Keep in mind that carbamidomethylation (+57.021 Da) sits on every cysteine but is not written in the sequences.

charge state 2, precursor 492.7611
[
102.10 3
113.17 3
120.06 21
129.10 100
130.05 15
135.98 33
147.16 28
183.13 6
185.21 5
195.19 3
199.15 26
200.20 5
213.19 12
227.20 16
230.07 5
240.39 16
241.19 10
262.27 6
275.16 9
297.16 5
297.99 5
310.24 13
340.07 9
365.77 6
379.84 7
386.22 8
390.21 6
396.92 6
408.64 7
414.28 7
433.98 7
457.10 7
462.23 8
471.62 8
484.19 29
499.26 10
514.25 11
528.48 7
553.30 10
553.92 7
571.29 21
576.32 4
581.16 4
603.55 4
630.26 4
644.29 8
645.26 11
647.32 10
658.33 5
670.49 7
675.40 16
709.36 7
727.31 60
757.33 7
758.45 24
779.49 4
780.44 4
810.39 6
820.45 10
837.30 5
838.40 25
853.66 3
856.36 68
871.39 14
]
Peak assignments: 147.16 is y1 +K, 310.24 is y2 +Y, 457.10 is y3 +F, 514.25 is y4 +G, 571.29 is y5 +G, 670.49 is y6 +V, 727.31 is y7 +G, 856.36 is y8 +E, 414.28 is b4, 675.40 is b7 +GGF, 838.40 is b8 +Y, 129.10 is y1-H2O, 297.16 is b3-H2O, 658.33 is b7-NH3, 820.45 is b8-H2O, 230.07 is a2, 386.22 is a4, 647.32 is a7, 810.39 is a8, 120.06 is imm(F), 135.98 is imm(Y)
Rank 1: KEGVGGFYK
Probability correct: 0.99
Calculated monoisotopic mass: 983.5076 Da; Bond coverage: 8 of 8; Residues whose order the peaks leave open: none

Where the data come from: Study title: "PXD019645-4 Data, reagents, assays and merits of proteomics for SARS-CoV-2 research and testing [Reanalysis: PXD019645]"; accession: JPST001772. The protease here was trypsin. The instrument in this experiment was Orbitrap Fusion Lumos. The fragment scans are low resolution (about ±0.5 m/z).